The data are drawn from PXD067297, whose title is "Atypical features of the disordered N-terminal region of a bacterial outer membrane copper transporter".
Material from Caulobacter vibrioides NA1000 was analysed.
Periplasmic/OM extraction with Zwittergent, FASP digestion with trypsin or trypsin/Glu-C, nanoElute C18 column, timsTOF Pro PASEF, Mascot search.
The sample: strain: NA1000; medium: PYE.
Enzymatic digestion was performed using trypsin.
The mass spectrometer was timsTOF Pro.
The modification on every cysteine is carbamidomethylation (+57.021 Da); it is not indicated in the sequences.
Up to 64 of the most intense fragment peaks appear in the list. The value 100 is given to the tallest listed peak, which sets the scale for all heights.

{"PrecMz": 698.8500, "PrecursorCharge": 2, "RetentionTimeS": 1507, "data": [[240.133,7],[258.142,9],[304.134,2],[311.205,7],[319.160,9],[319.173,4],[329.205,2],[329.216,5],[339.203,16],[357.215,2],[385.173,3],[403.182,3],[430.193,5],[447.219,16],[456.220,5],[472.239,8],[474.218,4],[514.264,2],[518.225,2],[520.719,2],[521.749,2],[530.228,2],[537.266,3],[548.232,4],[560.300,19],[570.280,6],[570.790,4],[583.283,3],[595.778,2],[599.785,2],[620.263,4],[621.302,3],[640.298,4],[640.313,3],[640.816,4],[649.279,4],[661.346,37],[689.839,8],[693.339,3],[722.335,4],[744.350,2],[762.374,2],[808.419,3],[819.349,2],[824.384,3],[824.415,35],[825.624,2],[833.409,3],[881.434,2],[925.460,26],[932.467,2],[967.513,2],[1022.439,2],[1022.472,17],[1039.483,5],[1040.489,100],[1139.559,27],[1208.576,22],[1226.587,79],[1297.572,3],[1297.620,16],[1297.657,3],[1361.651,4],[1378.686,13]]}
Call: VASVDTYTLQDGK (99%)
PTMs: none
Molecular formula: C60H97N15O23
Precursor error: -2.0 ppm
Bonds covered: 10 of 12
Taxon: Caulobacter vibrioides
What each peak is: {"y3+": 319.160, "y4+": 447.219, "y5+": 560.300, "y6+": 661.346, "y7+": 824.415, "y8+": 925.460, "y9+": 1040.489, "y10+": 1139.559, "y10++": 570.280, "y11+": 1226.587, "y12+": 1297.620, "b3+": 258.142, "b4+": 357.215, "b5+": 472.239, "y4-NH3+": 430.193, "y9-H2O+": 1022.472, "y11-H2O+": 1208.576, "y12-H2O++": 640.313, "b3-H2O+": 240.133, "b4-H2O+": 339.203, "b9-H2O+": 932.467, "a4+": 329.216, "parent-H2O++": 689.839, "SVDT internal": 403.182, "y12-H2O++ iso1": 640.816}